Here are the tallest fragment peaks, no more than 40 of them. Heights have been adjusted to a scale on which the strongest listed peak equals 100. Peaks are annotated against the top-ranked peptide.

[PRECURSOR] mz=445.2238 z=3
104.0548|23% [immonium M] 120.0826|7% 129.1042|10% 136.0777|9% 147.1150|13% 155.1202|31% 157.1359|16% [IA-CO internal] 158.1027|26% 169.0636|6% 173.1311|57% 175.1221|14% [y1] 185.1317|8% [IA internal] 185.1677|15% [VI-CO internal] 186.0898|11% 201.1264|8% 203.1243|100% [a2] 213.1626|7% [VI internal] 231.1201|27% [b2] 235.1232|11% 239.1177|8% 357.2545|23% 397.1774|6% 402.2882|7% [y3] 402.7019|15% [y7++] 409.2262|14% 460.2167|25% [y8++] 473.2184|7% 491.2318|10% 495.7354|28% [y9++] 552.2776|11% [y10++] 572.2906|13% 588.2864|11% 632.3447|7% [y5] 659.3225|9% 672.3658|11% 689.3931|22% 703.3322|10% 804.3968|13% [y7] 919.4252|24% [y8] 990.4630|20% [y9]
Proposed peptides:
* MVIAN[Deamidated]GDDDKVR (confidence 99%)
Modified residues: deamidation on N5
Formula: C54H92N16O21S
Calculated mass: 1332.6344 Da
Matched intensity: 52%
Residues the ladder does not order: M1-V2, G6-D7, K10-V11

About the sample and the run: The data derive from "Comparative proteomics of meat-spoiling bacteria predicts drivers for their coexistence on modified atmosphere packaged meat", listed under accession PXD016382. Sample conditions: material: bacterial cells; medium: meat simulation medium; time: exponential growth phase. The proteins were cleaved with trypsin. Spectra were acquired by HCD fragmentation; the instrument was Q Exactive HF-X.